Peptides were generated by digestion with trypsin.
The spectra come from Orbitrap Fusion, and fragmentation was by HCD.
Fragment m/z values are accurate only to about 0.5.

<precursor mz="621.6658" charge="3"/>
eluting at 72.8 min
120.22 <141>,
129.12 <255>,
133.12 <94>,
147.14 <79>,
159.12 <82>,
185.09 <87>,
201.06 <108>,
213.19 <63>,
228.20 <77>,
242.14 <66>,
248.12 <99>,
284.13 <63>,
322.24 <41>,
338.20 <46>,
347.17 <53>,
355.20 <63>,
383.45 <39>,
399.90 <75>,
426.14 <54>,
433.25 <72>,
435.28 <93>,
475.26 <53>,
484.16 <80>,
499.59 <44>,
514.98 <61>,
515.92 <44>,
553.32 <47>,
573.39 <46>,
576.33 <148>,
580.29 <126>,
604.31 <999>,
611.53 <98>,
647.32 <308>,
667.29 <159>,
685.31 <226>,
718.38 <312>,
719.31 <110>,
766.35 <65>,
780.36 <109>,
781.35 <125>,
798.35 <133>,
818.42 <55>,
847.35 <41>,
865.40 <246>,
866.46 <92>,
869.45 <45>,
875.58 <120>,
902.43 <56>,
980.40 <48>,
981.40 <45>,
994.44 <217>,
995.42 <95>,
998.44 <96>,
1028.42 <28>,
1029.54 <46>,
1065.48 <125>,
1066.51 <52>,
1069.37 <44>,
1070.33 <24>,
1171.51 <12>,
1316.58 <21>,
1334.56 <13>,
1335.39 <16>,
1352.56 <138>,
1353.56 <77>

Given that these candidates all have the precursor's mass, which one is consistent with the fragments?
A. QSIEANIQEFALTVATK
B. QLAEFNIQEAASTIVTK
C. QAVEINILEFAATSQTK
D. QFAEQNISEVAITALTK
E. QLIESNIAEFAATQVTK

E, QLIESNIAEFAATQVTK. Matches (b and y ions) = 4 for A, 5 for B, 3 for C, 6 for D and 18 for E.

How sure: high, 99%
Fragment assignments: imm F (120.22) | y1-H2O (129.12) | y1 (147.14) | b2 (242.14) | y2 (248.12) | b3-NH3 (338.20) | y3 (347.17) | b3 (355.20) | b8-H2O++ (426.14) | y8++ (433.25) | b8++ (435.28) | y4 (475.26) | b4 (484.16) | b5-H2O (553.32) | b10++ (573.39) | y5 (576.33) | y6 (647.32) | b6-H2O (667.29) | b6 (685.31) | y7 (718.38) | y7 isotope (719.31) | b7-H2O (780.36) | b7-NH3 (781.35) | b7 (798.35) | y8 (865.40) | y8 isotope (866.46) | b8 (869.45) | b9-H2O (980.40) | y9 (994.44) | y9 isotope (995.42) | b9 (998.44) | y10 (1065.48) | y10 isotope (1066.51)